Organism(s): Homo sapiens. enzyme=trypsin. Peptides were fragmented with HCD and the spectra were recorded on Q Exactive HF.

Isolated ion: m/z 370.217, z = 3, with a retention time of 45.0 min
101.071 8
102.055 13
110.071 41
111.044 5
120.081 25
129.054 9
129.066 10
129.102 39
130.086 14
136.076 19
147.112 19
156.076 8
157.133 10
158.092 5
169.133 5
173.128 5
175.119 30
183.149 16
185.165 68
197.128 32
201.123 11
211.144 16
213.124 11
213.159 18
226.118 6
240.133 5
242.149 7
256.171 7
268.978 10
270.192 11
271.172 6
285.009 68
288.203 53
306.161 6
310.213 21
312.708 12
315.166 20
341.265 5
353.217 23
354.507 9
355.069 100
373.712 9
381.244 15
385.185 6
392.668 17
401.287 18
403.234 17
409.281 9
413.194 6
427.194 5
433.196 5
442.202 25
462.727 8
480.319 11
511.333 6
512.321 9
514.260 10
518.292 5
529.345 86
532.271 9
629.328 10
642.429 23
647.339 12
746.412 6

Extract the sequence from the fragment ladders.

The 3+ precursor ion, m/z 370.217, has neutral mass 1107.629 Da.

y-ion ladder, read starting at the C-terminus, from H2O plus a proton (19.018):
y1 175.119: +156.101 = R
y2 288.203: +113.084 = L/I
y3 403.234: +115.031 = D
y4 532.271: +129.037 = E
y5 629.328: +97.057 = P
Intact peptide (MH+) less the final y ion: 479.31 = a stretch of undetermined residues

b-ion series, N-terminus onward, starting at 1.007 (a proton):
b2 197.128: +196.121 = a mass that would fit P + V
b3 310.213: +113.085 = L/I
b4 409.281: +99.068 = V
b5 480.319: +71.038 = A

These steps get as far as [196.121 Da]LVAPEDLR, leaving the gaps open. Leu and Ile weigh the same, so both are written L.

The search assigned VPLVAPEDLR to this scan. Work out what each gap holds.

Gap 196.121 -> VP (196.121)
Calculated mass 1107.629 Da; observed 1107.629 Da.

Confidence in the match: 0.99
Peak identities:
immonium E 102.055
y1-NH3 158.092
a2 169.133
y1 175.119
b2 197.128
y2-H2O 270.192
y2 288.203
y5-H2O++ 306.161
b3 310.213
y5++ 315.166
y3 403.234
b4 409.281
b5 480.319
y4-H2O 514.260
y4 532.271
y5 629.328